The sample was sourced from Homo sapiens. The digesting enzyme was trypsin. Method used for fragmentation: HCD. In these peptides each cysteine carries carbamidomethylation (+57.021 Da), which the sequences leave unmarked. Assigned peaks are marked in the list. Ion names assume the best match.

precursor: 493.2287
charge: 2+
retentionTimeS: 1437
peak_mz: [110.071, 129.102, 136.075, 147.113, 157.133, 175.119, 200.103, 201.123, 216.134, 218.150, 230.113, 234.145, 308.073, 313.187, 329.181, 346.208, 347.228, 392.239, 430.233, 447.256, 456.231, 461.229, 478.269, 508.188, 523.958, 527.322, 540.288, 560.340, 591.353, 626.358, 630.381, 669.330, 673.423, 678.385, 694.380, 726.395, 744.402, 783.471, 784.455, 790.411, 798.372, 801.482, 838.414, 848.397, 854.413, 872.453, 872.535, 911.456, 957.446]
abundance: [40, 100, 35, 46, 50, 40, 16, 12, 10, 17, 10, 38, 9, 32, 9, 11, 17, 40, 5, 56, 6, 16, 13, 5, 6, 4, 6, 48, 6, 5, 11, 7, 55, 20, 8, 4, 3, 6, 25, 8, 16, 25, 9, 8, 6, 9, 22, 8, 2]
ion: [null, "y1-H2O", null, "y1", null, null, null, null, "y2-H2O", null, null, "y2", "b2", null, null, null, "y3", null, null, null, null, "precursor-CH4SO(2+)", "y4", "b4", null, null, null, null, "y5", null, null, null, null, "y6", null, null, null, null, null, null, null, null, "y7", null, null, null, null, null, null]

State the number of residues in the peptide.
Residue count: 8.

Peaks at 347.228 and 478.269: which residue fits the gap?
The separation is 131.041, consistent with methionine (M) at residue mass 131.040.

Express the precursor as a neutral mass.
(m/z − 1.00728) × 2 = 984.443 Da.

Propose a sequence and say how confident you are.
M[+15.9949]CSLMLSK [99%]

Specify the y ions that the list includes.
y1, y2, y3, y4, y5, y6 and y7.